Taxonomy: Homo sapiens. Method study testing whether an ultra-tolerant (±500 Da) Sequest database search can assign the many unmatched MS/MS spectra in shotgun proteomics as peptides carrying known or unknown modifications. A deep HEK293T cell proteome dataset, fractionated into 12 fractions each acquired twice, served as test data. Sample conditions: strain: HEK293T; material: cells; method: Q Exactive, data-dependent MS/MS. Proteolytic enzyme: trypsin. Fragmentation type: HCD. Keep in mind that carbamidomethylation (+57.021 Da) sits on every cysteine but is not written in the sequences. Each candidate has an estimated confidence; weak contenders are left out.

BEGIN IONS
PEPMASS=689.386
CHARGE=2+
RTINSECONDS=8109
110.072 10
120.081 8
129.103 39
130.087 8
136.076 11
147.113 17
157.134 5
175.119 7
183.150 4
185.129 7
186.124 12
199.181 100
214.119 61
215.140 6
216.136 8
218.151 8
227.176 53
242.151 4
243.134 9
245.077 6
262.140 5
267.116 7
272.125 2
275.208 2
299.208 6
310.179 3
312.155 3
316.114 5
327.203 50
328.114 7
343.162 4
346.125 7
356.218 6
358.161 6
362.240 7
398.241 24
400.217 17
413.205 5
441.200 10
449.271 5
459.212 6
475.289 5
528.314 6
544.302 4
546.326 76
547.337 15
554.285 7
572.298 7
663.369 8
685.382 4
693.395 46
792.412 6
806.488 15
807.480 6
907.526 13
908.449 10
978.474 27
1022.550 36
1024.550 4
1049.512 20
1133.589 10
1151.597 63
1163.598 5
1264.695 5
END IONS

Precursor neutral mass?
In daltons, 1376.757, from (m/z − 1.00728) × 2.

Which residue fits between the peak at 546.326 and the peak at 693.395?
The residue mass of phenylalanine (F) is 147.068, which matches the gap of 147.069.

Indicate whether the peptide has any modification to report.
No, nothing to report.

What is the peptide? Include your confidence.
1. LLEDTLFPSSKK - 0.99

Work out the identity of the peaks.
199.181 (a2), 546.326 (y5), 1151.597 (y10), 227.176 (b2), 693.395 (y6), 129.103 (y1-H2O), 1022.550 (y9), 147.113 (y1), 400.217 (internal PSSK), 907.526 (y8), 1133.589 (y10-H2O), 243.134 (internal LE), 130.087 (y1-NH3), 216.136 (internal SK), 120.081 (Imm-F), 572.298 (b5), 328.114 (internal EDT-H2O), 554.285 (b5-H2O), 362.240 (y3), 346.125 (internal EDT), 215.140 (internal TL), 528.314 (y5-H2O), 358.161 (internal LED), 245.077 (internal ED), 356.218 (b3), 459.212 (internal LEDT), 449.271 (y4), 685.382 (b6), 544.302 (a5), 275.208 (y2), 272.125 (internal PSS)

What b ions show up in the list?
b2, b3, b5 and b6.

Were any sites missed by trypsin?
1 in total, after K11.

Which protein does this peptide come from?
Chromosome alignment-maintaining phosphoprotein 1 (CHAMP1, Q96JM3), residues 607 to 618.

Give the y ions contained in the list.
y1, y2, y3, y4, y5, y6, y8, y9 and y10.